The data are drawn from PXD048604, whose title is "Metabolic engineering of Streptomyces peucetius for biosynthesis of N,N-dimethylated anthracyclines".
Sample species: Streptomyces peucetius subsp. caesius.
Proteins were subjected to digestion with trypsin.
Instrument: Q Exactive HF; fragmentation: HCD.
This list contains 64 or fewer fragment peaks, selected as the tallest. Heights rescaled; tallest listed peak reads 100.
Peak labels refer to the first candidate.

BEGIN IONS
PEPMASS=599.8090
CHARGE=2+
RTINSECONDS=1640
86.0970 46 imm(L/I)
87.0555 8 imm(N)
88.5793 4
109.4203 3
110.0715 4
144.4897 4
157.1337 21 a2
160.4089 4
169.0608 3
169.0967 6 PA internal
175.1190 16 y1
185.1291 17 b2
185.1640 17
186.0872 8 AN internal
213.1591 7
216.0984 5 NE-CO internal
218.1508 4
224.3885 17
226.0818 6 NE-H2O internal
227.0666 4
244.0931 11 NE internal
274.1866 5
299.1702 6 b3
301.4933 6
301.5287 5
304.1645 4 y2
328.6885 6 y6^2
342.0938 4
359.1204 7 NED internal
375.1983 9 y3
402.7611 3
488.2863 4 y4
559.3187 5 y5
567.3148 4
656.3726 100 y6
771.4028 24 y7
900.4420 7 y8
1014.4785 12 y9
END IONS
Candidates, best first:
#1 LANEDPALAER - 99%
PTMs: none
Monoisotopic mass: 1197.5990 Da
Mass error: +3.7 ppm
Intensity explained: 77%
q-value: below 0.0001
Taxon: Streptomyces peucetius
Residues whose order the peaks leave open: L1-A2